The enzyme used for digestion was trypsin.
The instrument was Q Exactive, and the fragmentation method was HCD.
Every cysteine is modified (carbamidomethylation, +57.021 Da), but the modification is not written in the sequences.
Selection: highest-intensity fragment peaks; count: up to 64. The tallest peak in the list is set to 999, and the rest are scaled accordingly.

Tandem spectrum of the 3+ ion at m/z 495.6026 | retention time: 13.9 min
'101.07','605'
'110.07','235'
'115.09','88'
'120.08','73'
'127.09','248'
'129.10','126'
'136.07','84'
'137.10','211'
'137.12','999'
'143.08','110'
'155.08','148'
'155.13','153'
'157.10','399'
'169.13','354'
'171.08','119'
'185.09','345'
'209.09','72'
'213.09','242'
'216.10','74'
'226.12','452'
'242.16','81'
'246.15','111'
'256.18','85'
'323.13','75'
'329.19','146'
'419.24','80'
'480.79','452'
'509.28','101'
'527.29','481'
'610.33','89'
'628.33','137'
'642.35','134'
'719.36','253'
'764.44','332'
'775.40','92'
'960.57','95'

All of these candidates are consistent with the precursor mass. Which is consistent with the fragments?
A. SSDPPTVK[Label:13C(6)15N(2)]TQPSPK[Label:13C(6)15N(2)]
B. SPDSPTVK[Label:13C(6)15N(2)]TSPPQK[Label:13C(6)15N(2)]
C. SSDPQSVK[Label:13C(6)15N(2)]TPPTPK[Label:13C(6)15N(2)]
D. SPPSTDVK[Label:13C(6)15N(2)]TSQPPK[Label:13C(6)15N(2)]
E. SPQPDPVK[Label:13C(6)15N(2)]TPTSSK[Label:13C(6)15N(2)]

Final answer: E, SPQPDPVK[Label:13C(6)15N(2)]TPTSSK[Label:13C(6)15N(2)].

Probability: 99%
Fragment matches: y1 (155.13), y2 (242.16), y3 (329.19), y5 (527.29), y6 (628.33), y7 (764.44), y9 (960.57), y9 2+ (480.79), b2 (185.09), y1-H2O (137.12), y5-H2O (509.28), y6-H2O (610.33), y12-NH3 2+ (642.35), a2 (157.10), Q immonium (101.07)